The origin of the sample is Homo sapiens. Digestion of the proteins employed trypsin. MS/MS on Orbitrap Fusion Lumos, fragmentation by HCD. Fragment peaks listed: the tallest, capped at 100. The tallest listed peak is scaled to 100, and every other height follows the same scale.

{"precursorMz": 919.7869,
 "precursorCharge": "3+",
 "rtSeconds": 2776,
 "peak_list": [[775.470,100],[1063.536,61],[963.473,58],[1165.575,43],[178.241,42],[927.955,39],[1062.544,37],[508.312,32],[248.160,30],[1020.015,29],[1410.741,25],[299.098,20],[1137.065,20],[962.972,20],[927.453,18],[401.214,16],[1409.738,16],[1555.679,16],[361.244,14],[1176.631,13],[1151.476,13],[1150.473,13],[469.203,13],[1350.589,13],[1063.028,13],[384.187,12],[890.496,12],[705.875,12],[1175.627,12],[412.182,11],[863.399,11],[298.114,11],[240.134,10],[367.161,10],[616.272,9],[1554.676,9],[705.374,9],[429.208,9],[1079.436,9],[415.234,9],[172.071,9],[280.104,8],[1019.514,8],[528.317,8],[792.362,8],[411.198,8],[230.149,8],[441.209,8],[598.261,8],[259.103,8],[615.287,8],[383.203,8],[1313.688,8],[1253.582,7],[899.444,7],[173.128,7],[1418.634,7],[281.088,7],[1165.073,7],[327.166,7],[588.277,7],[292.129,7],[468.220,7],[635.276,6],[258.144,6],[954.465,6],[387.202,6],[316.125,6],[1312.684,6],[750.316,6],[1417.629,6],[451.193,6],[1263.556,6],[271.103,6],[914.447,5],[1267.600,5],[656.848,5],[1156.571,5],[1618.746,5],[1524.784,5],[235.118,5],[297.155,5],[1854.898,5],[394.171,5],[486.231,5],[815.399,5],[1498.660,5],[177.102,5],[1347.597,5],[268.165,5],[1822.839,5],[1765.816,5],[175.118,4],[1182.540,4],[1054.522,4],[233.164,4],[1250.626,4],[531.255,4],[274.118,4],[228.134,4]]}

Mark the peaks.
248.160 -> y2 +TK; 361.244 -> y3 +I; 508.312 -> y4 +F; 775.470 -> y7 +PGI; 890.496 -> y8 +D; 1062.544 -> y10 +GD; 1175.627 -> y11 +I; 1312.684 -> y12 +H; 656.848 -> y12²⁺; 1409.738 -> y13 +P; 705.374 -> y13²⁺; 927.453 -> y18²⁺; 962.972 -> y19²⁺ +A; 1019.514 -> y20²⁺ +I; 1063.028 -> y21²⁺ +S; 1165.073 -> y23²⁺ +GF; 172.071 -> b2 +GN; 259.103 -> b3 +S; 316.125 -> b4 +G; 429.208 -> b5 +L; 486.231 -> b6 +G; 230.149 -> y2-H2O; 954.465 -> y19-NH3²⁺; 1054.522 -> y21-NH3²⁺; 1156.571 -> y23-NH3²⁺; 298.114 -> b4-H2O; 299.098 -> b4-NH3; 411.198 -> b5-H2O; 412.182 -> b5-NH3; 468.220 -> b6-H2O; 469.203 -> b6-NH3; 615.287 -> b7-H2O; 616.272 -> b7-NH3; 815.399 -> b9-H2O; 401.214 -> a5; 228.134 -> int. GLG; 240.134 -> int. SGL-H2O; 258.144 -> int. SGL; 268.165 -> int. PGI; 274.118 -> int. GFS-H2O; 292.129 -> int. GFS; 415.234 -> int. PGIF; 528.317 -> int. PGIFI; 635.276 -> int. PHIGDD; 705.875 -> y13²⁺ iso1; 927.955 -> y18²⁺ iso1; 1176.631 -> y11 iso1; 1313.688 -> y12 iso1; 1410.741 -> y13 iso1

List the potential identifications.
GNSGLGFSIAGGTDNPHIGDDPGIFITK [99%]

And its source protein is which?
Disks large homolog 2 (DLG2, Q15700), residues 104 to 131.

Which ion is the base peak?
The annotation at m/z 775.470 is y7, which stands for the last 7 residues (PGIFITK), charge 1+.

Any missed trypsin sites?
It has none.

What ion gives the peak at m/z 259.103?
The peak at m/z 259.103 is b3: the first 3 residues (GNS), charge 1+.